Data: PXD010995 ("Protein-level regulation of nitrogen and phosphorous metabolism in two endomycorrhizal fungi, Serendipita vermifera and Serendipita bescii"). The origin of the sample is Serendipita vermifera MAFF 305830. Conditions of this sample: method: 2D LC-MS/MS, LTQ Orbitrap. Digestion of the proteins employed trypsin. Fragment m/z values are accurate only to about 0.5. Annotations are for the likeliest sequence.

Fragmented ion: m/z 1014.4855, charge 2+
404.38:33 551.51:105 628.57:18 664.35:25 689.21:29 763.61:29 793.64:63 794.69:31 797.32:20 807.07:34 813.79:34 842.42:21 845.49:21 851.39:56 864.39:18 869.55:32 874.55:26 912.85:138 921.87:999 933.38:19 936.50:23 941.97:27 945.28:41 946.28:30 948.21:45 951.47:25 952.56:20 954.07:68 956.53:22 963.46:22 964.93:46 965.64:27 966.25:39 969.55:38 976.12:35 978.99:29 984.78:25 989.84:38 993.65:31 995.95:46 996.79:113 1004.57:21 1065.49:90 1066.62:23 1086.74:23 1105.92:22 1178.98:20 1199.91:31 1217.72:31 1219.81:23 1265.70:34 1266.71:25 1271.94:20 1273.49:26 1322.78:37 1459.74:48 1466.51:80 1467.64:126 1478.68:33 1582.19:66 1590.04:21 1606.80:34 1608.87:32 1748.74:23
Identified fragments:
m/z 404.38: y3 +TQR
m/z 551.51: y4 +F
m/z 664.35: y5 +I
m/z 793.64: y6 +E
m/z 951.47: y8 +SA
m/z 1065.49: y9 +N
m/z 1265.70: y11 +SI
m/z 1322.78: y12 +G
m/z 921.87: y17++
m/z 763.61: b8
m/z 963.46: b10 +SI
m/z 912.85: y17-H2O++
m/z 1217.72: b13-H2O
m/z 1459.74: b15-H2O
m/z 1606.80: b16-H2O
m/z 794.69: y6 M+1
m/z 1066.62: y9 M+1
m/z 1266.71: y11 M+1
Best match: VSPYDGSGSINSAEIFTQR
Reliability: firm, 99%
Other candidates: nothing close
PTMs: none; Calculated mass: 2026.9596 Da; Intensity explained: 52%; Cleavages seen: 9 of 18